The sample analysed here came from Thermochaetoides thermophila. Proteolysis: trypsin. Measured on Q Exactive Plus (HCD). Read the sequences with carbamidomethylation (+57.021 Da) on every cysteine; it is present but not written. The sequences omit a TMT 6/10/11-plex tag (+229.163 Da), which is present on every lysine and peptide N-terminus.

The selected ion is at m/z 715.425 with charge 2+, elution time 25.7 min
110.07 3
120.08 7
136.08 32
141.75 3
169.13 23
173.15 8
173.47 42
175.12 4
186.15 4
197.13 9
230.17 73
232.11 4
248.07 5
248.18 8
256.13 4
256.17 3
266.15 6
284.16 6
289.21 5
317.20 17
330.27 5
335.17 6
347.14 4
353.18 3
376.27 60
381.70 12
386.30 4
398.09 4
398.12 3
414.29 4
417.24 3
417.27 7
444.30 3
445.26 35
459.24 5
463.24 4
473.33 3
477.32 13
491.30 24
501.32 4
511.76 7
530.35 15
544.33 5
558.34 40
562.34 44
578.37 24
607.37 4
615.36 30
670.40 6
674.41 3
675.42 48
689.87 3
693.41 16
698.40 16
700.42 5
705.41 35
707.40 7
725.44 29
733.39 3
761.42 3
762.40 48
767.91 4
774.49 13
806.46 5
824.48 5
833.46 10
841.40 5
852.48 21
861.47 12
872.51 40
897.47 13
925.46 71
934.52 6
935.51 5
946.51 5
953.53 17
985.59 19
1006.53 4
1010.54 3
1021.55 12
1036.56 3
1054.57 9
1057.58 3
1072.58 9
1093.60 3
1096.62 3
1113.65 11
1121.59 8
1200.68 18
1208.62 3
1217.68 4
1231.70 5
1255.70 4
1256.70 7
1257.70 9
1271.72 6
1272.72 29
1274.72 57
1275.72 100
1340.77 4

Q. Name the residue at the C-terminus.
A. K = lysine.

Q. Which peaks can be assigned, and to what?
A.
y1: 376.27
y2: 477.32
y3: 578.37
y4: 725.44
y5: 872.51
y6: 985.59
y7: 1113.65
b1: 317.20
b2: 445.26
b3: 558.34
b4: 705.41
b5: 852.48
b6: 953.53
b7: 1054.57
y7-NH3: 1096.62
b6-H2O: 935.51
b7-H2O: 1036.56
a1: 289.21
a2: 417.27
a3: 530.35
a5: 824.48
Imm-F: 120.08
intact tag: 230.17

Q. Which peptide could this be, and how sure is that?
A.
- SQLFFTTK [99%]
Looks chimeric with: AISGGM[Oxidation]YPVSCVLADK [z=3] - b2 414.29, y2 491.30, b3 501.32, y3 562.34, b5 615.36, y4 675.42, b6 762.40, y5 774.49, b7 925.46, y6 934.52, y7 1021.55, b9 1121.59, b10 1208.62, y9 1217.68